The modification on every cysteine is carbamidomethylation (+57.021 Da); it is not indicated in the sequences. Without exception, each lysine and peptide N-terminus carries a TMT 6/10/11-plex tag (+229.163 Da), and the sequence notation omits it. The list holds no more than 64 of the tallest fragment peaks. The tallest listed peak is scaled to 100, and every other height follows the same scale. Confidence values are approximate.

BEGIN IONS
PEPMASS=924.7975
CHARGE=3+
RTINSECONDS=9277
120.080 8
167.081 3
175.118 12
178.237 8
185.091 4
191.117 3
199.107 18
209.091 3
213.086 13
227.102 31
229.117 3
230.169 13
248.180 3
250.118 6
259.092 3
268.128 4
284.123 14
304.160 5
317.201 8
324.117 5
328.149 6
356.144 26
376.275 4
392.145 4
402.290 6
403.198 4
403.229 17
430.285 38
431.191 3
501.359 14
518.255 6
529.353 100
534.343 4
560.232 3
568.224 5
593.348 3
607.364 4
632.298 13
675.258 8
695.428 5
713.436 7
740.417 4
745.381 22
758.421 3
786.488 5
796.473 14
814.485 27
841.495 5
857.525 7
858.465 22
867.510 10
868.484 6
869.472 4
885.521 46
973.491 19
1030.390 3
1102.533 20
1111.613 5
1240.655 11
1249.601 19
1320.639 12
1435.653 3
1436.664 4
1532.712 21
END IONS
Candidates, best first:
  SLVPSTAPEEPDAFEDIINDVER | 0.99
Calculated mass: 2771.3704 Da | Precursor mass error: +0.1 ppm | Explained intensity: 89% | Bond coverage: 20 of 22 | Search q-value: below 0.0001 | Protein's organism: Felis catus | Neutral mass: 2771.371 Da | Stretches of unproven order: P4-S5, P8-E9
Peak annotations: y(1) (175.118), y(2) (304.160), y(3) (403.229), y(4) (518.255), y(5) (632.298), y(6) (745.381), y(7) (858.465), y(8) (973.491), y(9) (1102.533), y(10) (1249.601), y(11) (1320.639), y(12) (1435.653), y(13) (1532.712), b(1) (317.201), b(2) (430.285), b(3) (529.353), b(5) (713.436), b(6) (814.485), b(7) (885.521), b(9) (1111.613), b(10) (1240.655), b(5)-H2O (695.428), b(6)-H2O (796.473), b(7)-H2O (867.510), a(2) (402.290), a(3) (501.359), a(6) (786.488), a(7) (857.525), internal PS-H2O (167.081), internal PS (185.091), internal PE-CO (199.107), internal PE-H2O (209.091), internal PD (213.086), internal PE (227.102), internal DI (229.117), internal EE (259.092), internal PDA (284.123), internal PEE (356.144), internal FED (392.145), internal PDAF (431.191), internal PDAFE (560.232), internal PEEPD (568.224), internal PDAFED (675.258), Imm-F (120.080), whole tag (230.169), y(12) iso1 (1436.664)

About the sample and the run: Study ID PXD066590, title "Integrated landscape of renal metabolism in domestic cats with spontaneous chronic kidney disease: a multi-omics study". Sample: Felis catus. Recorded for this sample: material: kidney cortex. The sample was digested using trypsin. Instrument | Orbitrap Fusion Lumos.